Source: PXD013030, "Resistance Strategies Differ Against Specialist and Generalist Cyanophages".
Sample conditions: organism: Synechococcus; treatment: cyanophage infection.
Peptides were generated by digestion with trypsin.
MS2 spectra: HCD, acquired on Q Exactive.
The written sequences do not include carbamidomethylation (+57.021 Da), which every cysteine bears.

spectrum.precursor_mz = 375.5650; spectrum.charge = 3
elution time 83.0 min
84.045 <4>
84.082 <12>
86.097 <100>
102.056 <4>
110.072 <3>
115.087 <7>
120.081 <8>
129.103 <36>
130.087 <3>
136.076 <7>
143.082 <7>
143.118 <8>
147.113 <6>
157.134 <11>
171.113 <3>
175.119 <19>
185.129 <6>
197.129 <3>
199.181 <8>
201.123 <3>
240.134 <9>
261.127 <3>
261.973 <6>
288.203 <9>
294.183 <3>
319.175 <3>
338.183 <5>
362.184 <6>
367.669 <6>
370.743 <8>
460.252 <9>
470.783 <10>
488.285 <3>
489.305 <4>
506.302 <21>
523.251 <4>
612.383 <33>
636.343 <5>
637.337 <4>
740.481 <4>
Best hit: IAAEKPNLLR [high]
PTMs: none
Monoisotopic mass: 1123.6713 Da
Mass error: +1.6 ppm
Share of listed intensity explained: 62%
Cleavages seen: 6 of 9
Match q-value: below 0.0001
Measured neutral mass: 1123.673 Da
Stretches of unproven order: A3-E4, P6-L8
Labelled peaks: 86.097 -> imm. L/I; 612.383 -> y(5)+; 506.302 -> y(9)++; 175.119 -> y(1)+; 84.082 -> imm. K-NH3; 157.134 -> a(2)+; 470.783 -> y(8)++; 288.203 -> y(2)+; 370.743 -> y(6)++; 115.087 -> int(AA-CO); 143.082 -> int(AA); 185.129 -> b(2)+; 84.045 -> imm. E-H2O; 102.056 -> imm. E; 740.481 -> y(6)+